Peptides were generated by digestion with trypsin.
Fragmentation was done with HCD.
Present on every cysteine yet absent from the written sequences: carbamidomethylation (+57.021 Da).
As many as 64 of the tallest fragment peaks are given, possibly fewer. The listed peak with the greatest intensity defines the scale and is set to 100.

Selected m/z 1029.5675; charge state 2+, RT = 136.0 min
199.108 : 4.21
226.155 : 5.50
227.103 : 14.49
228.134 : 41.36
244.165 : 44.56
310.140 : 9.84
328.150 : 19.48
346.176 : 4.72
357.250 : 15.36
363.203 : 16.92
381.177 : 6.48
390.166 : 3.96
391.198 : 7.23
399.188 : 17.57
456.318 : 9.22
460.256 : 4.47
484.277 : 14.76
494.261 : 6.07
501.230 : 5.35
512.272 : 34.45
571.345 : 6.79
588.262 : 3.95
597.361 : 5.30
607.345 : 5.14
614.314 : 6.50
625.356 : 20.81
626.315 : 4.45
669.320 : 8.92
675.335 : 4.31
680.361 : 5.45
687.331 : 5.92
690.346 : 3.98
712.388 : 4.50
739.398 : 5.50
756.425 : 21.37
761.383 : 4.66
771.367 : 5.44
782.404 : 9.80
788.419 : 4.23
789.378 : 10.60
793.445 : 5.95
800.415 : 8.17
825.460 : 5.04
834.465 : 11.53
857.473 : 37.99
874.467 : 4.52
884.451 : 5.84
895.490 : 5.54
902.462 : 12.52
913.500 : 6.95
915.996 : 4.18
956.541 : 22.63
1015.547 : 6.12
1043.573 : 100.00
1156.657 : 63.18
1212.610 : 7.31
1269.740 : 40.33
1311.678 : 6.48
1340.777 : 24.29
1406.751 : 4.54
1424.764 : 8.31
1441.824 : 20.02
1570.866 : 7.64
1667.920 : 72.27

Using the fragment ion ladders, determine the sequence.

The precursor has m/z 1029.5675 and charge 2+, which gives a neutral mass of 2057.120 Da.

y ladder as read from the C-terminus, with water plus a proton (19.018) as the base:
y2 244.165: +225.147 = maybe K + P; order not shown
y3 357.250: +113.085 = L/I
y4 456.318: +99.068 = V
y5 571.345: +115.027 = D
y7 756.425: +185.080 = maybe A + N, or G + Q; order not shown
y8 857.473: +101.048 = T
y9 956.541: +99.068 = V
y10 1043.573: +87.032 = S
y11 1156.657: +113.084 = L/I
y12 1269.740: +113.083 = L/I
y13 1340.777: +71.037 = A
y14 1441.824: +101.047 = T
y15 1570.866: +129.042 = E
y16 1667.920: +97.054 = P
Difference between MH+ and the last y ion: 390.21 = residues not identified by this step

We read the b series from the N-terminus, starting from a proton (1.007):
b? 228.134: +227.127 = maybe A + R, or L/I + N, or Q + V; order not shown
b? 391.198: +163.064 = Y
b? 789.378: +398.180 = residues not identified by this step
b? 902.462: +113.084 = L/I
b? 1015.547: +113.085 = L/I

Putting the steps together: (227.127 Da)YPETALLSVT(185.080 Da)DVL(225.147 Da). This is not a full sequence. Each L may be isoleucine.

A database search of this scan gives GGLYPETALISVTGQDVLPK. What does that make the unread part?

- GGL: calculated 227.127, observed 227.127
- GQ: calculated 185.080, observed 185.080
- PK: calculated 225.148, observed 225.147
Calculated mass 2057.104 Da; observed 2057.120 Da.

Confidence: 90%
Peak identities: 199.108 -> int(PE-CO); 226.155 -> y2-H2O; 227.103 -> int(PE); 228.134 -> b3; 244.165 -> y2; 310.140 -> int(PET-H2O); 328.150 -> int(PET); 357.250 -> y3; 363.203 -> a4; 390.166 -> int(YPE); 391.198 -> b4; 399.188 -> int(PETA); 456.318 -> y4; 512.272 -> int(PETAL); 571.345 -> y5; 625.356 -> int(PETALI); 739.398 -> y7-NH3; 756.425 -> y7; 761.383 -> a8; 771.367 -> b8-H2O; 789.378 -> b8; 825.460 -> y16-H2O^2; 834.465 -> y16^2; 857.473 -> y8; 874.467 -> a9; 884.451 -> b9-H2O; 902.462 -> b9; 915.996 -> y17^2; 956.541 -> y9; 1015.547 -> b10; 1043.573 -> y10; 1156.657 -> y11; 1269.740 -> y12; 1340.777 -> y13; 1441.824 -> y14; 1570.866 -> y15; 1667.920 -> y16